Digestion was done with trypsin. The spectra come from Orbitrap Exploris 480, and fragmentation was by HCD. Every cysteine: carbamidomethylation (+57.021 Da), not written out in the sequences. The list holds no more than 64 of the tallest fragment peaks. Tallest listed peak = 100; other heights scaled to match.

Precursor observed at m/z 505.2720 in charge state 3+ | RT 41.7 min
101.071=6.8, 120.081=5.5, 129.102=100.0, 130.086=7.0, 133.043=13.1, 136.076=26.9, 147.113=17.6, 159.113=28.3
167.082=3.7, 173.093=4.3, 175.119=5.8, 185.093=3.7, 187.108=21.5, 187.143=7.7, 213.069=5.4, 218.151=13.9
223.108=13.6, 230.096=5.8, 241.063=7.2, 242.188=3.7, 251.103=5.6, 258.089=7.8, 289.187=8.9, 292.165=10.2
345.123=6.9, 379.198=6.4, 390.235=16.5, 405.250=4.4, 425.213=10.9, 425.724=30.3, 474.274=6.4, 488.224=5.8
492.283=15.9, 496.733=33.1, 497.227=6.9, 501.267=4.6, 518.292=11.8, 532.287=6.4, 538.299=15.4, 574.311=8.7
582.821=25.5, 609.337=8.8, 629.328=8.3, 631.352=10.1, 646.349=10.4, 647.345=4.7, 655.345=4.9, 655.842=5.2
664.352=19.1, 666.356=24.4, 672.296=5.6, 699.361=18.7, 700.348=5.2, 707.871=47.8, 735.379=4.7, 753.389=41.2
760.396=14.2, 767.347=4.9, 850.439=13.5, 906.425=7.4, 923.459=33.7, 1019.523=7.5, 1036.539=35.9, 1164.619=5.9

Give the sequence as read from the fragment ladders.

The precursor ion (m/z 505.2720, charge 3+) has a neutral mass of 1512.794 Da.

In the y series, reading runs from the C-terminus and begins at water plus a proton (19.018):
y1 147.113: +128.095 = K
y2 218.151: +71.038 = A
y3 289.187: +71.036 = A
y4 390.235: +101.048 = T
y5 518.292: +128.057 = Q
y6 646.349: +128.057 = Q
y7 760.396: +114.047 = N
y8 923.459: +163.063 = Y
y9 1036.539: +113.080 = L/I
From: last y ion; to: whole peptide (MH+); difference: 477.26 = a gap of unknown composition

Sequence with mass gaps: (477.26 Da)LYNQQTAAK. Read L as L or I.

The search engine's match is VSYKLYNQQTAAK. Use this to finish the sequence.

VSYK accounts for the 477.26 gap (calc. 477.259).
Calculated mass 1512.794 Da; observed 1512.794 Da.

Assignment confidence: 99%
Fragment assignments: immonium Q at 101.07; y1-H2O at 129.10; y1-NH3 at 130.09; immonium Y at 136.08; y1 at 147.11; a2 at 159.11; int. TA at 173.09; b2 at 187.11; y2 at 218.15; int. SY-CO at 223.11; int. KL at 242.19; int. SY at 251.10; y3 at 289.19; int. YK at 292.17; int. SYK at 379.20; y4 at 390.24; int. YKL at 405.25; b7-H2O^2 at 425.72; int. SYKL at 492.28; y5-NH3 at 501.27; y5 at 518.29; y10-NH3^2 at 574.31; y10^2 at 582.82; y6-NH3 at 629.33; y6 at 646.35; y11-H2O^2 at 655.35; y11-NH3^2 at 655.84; y11^2 at 664.35; y12-NH3^2 at 699.36; y12^2 at 707.87; y7 at 760.40; b7-H2O at 850.44; y8-NH3 at 906.43; y8 at 923.46; y9-NH3 at 1019.52; y9 at 1036.54
Probable second peptide in the scan: CPSGALSYR, charge 2, m/z 505.74; its peaks: y1 at 175.12; b2 at 258.09; b3 at 345.12; y3 at 425.21; y4 at 538.30; y5 at 609.34; y6 at 666.36; y7 at 753.39